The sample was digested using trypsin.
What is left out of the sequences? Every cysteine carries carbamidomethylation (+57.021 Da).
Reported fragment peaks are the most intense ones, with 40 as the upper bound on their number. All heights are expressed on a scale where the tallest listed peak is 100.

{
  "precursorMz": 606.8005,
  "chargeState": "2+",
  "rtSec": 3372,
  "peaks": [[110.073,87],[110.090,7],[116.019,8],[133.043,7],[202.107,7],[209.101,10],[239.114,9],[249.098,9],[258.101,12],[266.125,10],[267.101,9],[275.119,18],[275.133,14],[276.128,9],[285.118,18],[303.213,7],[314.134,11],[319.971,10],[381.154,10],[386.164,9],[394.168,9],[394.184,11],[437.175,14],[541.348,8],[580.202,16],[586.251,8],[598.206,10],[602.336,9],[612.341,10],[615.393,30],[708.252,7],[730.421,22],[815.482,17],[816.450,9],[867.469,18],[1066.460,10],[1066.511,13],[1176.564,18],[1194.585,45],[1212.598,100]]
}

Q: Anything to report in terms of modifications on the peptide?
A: No, nothing to report.

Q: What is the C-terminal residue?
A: K, that is, lysine.

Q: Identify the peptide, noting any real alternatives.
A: ETDHDQAIRK
ID confidence: 0.99

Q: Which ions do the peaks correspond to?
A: 303.21: y2, 615.39: y5, 730.42: y6, 867.47: y7, 598.21: b5, 1066.51: b9, 580.20: b5-H2O, 708.25: b6-H2O, 1212.60: precursor, 381.15: internal HDQ, 110.07: imm H

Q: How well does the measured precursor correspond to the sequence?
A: -2.5 ppm, based on a calculated m/z of 606.8020.

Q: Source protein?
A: Neuraminyllactose-binding hemagglutinin (C2R72_06770, A0A2T6V9P9, Helicobacter pylori), residues 205 to 214 (other genes whose proteins hold it: 21).

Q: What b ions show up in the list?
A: b5 and b9.

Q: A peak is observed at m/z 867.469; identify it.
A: m/z 867.469 = y7; the last 7 residues (HDQAIRK), charge 1+.